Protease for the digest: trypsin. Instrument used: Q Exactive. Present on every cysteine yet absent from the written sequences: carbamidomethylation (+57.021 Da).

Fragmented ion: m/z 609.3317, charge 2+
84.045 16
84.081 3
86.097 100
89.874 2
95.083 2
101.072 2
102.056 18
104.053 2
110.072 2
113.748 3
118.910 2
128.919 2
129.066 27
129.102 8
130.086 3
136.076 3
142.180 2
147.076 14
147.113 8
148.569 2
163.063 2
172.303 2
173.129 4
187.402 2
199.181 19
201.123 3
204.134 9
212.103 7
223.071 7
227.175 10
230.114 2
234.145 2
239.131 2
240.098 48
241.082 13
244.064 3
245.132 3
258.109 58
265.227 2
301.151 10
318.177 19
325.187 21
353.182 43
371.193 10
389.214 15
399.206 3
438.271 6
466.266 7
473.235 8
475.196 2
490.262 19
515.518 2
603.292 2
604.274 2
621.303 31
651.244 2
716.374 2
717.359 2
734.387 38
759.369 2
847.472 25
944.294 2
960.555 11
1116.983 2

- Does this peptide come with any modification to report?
  Negative.

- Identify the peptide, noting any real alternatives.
  EQIIIMTANGK - 99%

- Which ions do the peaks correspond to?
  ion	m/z
y1	147.113
y2	204.134
y3	318.177
y4	389.214
y5	490.262
y6	621.303
y7	734.387
y8	847.472
y9	960.555
b2	258.109
b3	371.193
y1-H2O	129.102
y1-NH3	130.086
y3-NH3	301.151
y5-NH3	473.235
y6-H2O	603.292
y6-NH3	604.274
y7-H2O	716.374
y7-NH3	717.359
b2-H2O	240.098
b2-NH3	241.082
b3-H2O	353.182
b4-H2O	466.266
a1	102.056
a2	230.114
internal II-CO	199.181
internal II	227.175
internal IM	245.132
immonium E-H2O	84.045
immonium K-NH3	84.081
immonium L/I	86.097
immonium Q	101.072
immonium M	104.053

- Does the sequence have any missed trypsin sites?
  No missed sites.

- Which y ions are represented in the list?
  y1, y2, y3, y4, y5, y6, y7, y8 and y9.

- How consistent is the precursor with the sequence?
  Using the theoretical m/z of 609.3316, one obtains an error of +0.2 ppm.

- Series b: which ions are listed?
  b2 and b3.